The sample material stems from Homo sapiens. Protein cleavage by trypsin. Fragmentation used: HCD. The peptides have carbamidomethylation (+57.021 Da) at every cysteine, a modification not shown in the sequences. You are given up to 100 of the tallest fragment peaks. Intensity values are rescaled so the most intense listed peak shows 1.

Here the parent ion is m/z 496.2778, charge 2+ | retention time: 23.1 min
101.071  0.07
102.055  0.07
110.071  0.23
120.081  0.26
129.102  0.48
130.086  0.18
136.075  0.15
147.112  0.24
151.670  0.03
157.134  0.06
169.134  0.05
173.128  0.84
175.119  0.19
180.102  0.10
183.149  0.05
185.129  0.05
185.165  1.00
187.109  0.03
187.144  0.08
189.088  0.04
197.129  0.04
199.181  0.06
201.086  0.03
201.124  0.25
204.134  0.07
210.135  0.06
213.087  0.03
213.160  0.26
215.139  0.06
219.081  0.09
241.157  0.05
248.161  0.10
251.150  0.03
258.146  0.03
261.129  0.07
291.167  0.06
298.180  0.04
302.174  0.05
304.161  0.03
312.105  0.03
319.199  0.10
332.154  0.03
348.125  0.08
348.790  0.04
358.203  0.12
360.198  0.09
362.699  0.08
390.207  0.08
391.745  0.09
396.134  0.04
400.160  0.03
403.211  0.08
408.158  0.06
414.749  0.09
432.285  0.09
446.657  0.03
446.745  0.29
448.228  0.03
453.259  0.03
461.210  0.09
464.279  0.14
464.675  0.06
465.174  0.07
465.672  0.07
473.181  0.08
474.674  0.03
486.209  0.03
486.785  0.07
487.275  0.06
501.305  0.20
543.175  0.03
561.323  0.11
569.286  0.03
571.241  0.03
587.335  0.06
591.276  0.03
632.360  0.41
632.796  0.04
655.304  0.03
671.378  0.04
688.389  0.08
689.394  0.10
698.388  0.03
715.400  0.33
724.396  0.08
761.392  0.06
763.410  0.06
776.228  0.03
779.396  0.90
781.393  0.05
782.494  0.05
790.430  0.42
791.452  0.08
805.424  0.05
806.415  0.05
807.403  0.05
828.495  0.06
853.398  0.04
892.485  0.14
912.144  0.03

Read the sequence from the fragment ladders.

In neutral form, the 2+ precursor at m/z 496.2778 has a mass of 990.541 Da.

Here is the y series, read from the C-terminus and starting from water plus a proton (19.018):
y1 147.112: +128.094 = K
y2 248.161: +101.049 = T
y3 319.199: +71.038 = A
y4 432.285: +113.086 = L/I
y5 561.323: +129.038 = E
y6 632.360: +71.037 = A
y7 779.396: +147.036 = M(+15.99)
y8 892.485: +113.089 = L/I
Interval from the last y ion to the full peptide (MH+): 99.06 = V

With a proton (1.007) as the starting point, the b ladder from the N-terminus reads:
b2 213.160: +212.153 = tentatively L/I + V, order unknown
b3 360.198: +147.038 = M(+15.99)

Spectrum assigned to VIM[+15.9949]AELATK (calc. 990.542 Da). Note that the steps do not separate L from I.

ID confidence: almost certain
Annotated peaks: 102.055 = E immonium | 129.102 = y1-H2O+ | 130.086 = y1-NH3+ | 147.112 = y1+ | 185.165 = a2+ | 213.160 = b2+ | 248.161 = y2+ | 302.174 = y3-NH3+ | 319.199 = y3+ | 348.125 = int. M[+15.9949]AE | 358.203 = y7-CH4SO++ | 360.198 = b3+ | 390.207 = y7++ | 414.749 = y8-CH4SO++ | 432.285 = y4+ | 446.745 = y8++ | 461.210 = int. IM[+15.9949]AE | 464.279 = precursor-CH4SO++ | 487.275 = precursor-H2O++ | 561.323 = y5+ | 632.360 = y6+ | 715.400 = y7-CH4SO+ | 761.392 = y7-H2O+ | 779.396 = y7+ | 892.485 = y8+